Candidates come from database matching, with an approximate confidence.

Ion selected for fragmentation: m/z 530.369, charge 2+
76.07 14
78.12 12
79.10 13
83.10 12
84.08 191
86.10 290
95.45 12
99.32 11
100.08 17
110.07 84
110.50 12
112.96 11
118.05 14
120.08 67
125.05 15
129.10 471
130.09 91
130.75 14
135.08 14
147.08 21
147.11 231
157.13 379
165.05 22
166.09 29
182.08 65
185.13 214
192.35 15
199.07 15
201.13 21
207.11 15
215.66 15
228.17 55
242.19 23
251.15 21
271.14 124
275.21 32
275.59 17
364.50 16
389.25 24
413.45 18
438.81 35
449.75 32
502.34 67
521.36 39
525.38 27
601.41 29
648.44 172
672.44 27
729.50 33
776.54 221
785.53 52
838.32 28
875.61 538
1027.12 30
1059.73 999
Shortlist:
1. AIVKLFLKK [high]
Modified residues: none; Elemental formula: C53H94N12O10; Theoretical neutral mass: 1058.7216 Da; Share of listed intensity explained: 83%; Order not shown by the fragments: A1-I2
Peak identities: 147.11 y1 | 275.21 y2 | 648.44 y5 | 776.54 y6 | 875.61 y7 | 185.13 b2 | 525.38 b5 | 672.44 b6 | 785.53 b7 | 129.10 y1-H2O | 130.09 y1-NH3 | 157.13 a2 | 521.36 p-H2O++ | 1059.73 p | 228.17 int VK | 242.19 int KL | 389.25 int KLF | 502.34 int KLFL | 84.08 Imm-K-NH3 | 86.10 Imm-L/I | 120.08 Imm-F

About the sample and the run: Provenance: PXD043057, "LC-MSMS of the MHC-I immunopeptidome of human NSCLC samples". Sample origin: Homo sapiens. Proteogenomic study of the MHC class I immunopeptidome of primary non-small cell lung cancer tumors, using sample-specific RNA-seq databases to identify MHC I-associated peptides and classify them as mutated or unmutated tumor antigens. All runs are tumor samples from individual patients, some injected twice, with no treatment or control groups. Recorded for this sample: material: lung tumor tissue; clinical group: non-small cell lung carcinoma; extract: MHC class I immunoprecipitation (W6/32), eluted peptides. No protease was used to prepare these peptides. Instrument = orbitrap.